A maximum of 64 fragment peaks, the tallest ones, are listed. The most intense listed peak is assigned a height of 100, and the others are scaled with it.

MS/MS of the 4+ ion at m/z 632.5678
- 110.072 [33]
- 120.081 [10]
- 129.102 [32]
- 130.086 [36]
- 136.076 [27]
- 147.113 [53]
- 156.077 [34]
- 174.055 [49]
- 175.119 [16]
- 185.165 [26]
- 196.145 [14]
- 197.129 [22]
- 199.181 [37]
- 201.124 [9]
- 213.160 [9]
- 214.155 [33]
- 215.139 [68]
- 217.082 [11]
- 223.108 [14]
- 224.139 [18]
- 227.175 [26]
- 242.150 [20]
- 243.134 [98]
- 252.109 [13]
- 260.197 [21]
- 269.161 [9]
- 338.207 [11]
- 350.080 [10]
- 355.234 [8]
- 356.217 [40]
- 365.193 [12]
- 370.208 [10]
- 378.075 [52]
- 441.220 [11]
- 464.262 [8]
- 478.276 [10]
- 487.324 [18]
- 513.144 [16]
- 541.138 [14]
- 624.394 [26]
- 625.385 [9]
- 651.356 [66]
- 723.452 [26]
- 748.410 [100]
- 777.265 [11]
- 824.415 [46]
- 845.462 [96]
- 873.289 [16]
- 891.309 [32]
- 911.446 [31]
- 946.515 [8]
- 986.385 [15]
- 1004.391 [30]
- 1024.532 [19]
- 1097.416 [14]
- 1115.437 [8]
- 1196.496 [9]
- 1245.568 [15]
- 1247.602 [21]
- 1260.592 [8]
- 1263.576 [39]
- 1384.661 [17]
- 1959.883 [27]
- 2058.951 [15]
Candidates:
1. LELLVSELDMHGDETPPPIHER - 0.99
Modified residues: none
Theoretical neutral mass: 2526.2424 Da
Cleavages seen: 12 of 21
Precursor neutral mass: 2526.242 Da
Residues the ladder does not order: L1-E2, S6-M10, G12-E14, P18-I19, H20-E21
Explained peaks:
- 110.072 [33] (Imm-H)
- 120.081 [10] (?)
- 129.102 [32] (?)
- 130.086 [36] (?)
- 136.076 [27] (?)
- 147.113 [53] (?)
- 156.077 [34] (?)
- 174.055 [49] (?)
- 175.119 [16] (y1)
- 185.165 [26] (?)
- 196.145 [14] (?)
- 197.129 [22] (?)
- 199.181 [37] (?)
- 201.124 [9] (?)
- 213.160 [9] (?)
- 214.155 [33] (?)
- 215.139 [68] (a2)
- 217.082 [11] (?)
- 223.108 [14] (?)
- 224.139 [18] (?)
- 227.175 [26] (?)
- 242.150 [20] (?)
- 243.134 [98] (b2)
- 252.109 [13] (?)
- 260.197 [21] (?)
- 269.161 [9] (?)
- 338.207 [11] (b3-H2O)
- 350.080 [10] (?)
- 355.234 [8] (?)
- 356.217 [40] (b3)
- 365.193 [12] (?)
- 370.208 [10] (?)
- 378.075 [52] (?)
- 441.220 [11] (y3)
- 464.262 [8] (?)
- 478.276 [10] (?)
- 487.324 [18] (?)
- 513.144 [16] (?)
- 541.138 [14] (?)
- 624.394 [26] (?)
- 625.385 [9] (?)
- 651.356 [66] (y5)
- 723.452 [26] (?)
- 748.410 [100] (y6)
- 777.265 [11] (?)
- 824.415 [46] (?)
- 845.462 [96] (y7)
- 873.289 [16] (?)
- 891.309 [32] (?)
- 911.446 [31] (?)
- 946.515 [8] (y8)
- 986.385 [15] (?)
- 1004.391 [30] (?)
- 1024.532 [19] (?)
- 1097.416 [14] (?)
- 1115.437 [8] (?)
- 1196.496 [9] (?)
- 1245.568 [15] (?)
- 1247.602 [21] (y11)
- 1260.592 [8] (?)
- 1263.576 [39] (?)
- 1384.661 [17] (y12)
- 1959.883 [27] (y17)
- 2058.951 [15] (y18)

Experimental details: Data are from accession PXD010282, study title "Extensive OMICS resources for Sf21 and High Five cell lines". Species listed for the study: Spodoptera frugiperda and Trichoplusia ni. Sample conditions: strain: Sf21; material: cells; extract: tryptic peptides, high pH reversed-phase prefractionated; method: MaxQuant Andromeda peak list, HCD FTMS. Protease for the digest: trypsin. Where isotope peaks gave a fragment's charge, it was converted to its singly charged m/z.